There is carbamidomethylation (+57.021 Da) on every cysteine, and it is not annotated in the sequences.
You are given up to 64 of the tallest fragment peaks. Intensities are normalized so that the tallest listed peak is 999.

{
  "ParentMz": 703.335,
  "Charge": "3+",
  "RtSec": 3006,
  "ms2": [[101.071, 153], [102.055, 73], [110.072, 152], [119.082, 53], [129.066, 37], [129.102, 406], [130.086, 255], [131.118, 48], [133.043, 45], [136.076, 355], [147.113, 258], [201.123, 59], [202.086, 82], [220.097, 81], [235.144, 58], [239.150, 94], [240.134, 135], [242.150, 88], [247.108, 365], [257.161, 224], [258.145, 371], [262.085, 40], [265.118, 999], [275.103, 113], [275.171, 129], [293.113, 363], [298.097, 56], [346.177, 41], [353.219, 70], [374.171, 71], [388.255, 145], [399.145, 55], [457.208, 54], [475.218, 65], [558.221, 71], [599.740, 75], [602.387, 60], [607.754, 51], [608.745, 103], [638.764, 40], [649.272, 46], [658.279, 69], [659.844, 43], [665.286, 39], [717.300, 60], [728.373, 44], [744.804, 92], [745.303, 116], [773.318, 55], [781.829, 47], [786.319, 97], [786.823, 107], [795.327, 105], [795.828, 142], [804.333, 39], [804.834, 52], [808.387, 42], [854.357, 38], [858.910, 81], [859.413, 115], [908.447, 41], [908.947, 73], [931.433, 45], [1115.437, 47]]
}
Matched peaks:
mz,ion
147.113,y1
275.171,y2
388.255,y3
602.387,y5
659.844,y11++
728.373,y12++
808.387,y13++
858.910,y14++
908.447,y15++
293.113,b2
804.333,b13++
129.102,y1-H2O
130.086,y1-NH3
257.161,y2-H2O
258.145,y2-NH3
275.103,b2-H2O
374.171,b3-H2O
475.218,b4-H2O
638.764,b10-H2O++
744.804,b12-H2O++
795.327,b13-H2O++
102.055,a1
265.118,a2
201.123,int VT
242.150,int LQ
262.085,int TC
298.097,int CH
399.145,int TCH
101.071,imm. Q
110.072,imm. H
133.043,imm. C(cam)
136.076,imm. Y
745.303,b12-H2O++ iso1
795.828,b13-H2O++ iso1
804.834,b13++ iso1
859.413,y14++ iso1
908.947,y15++ iso1
Candidates, best first:
  EYVTCHTCRSPDTILQK (confidence 99%)
Modifications: only the fixed ones
Bonds covered: 10 of 16
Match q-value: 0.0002
Protein match: Eukaryotic translation initiation factor 2 subunit 2 (Eif2s2, Q99L45)
Protein's organism: Mus musculus
Observed mass: 2106.983 Da

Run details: Species: Mus musculus. Conditions of this sample: fraction: SAX fraction pH 11. Proteolytic enzyme: trypsin. For these spectra the fragmentation method was HCD.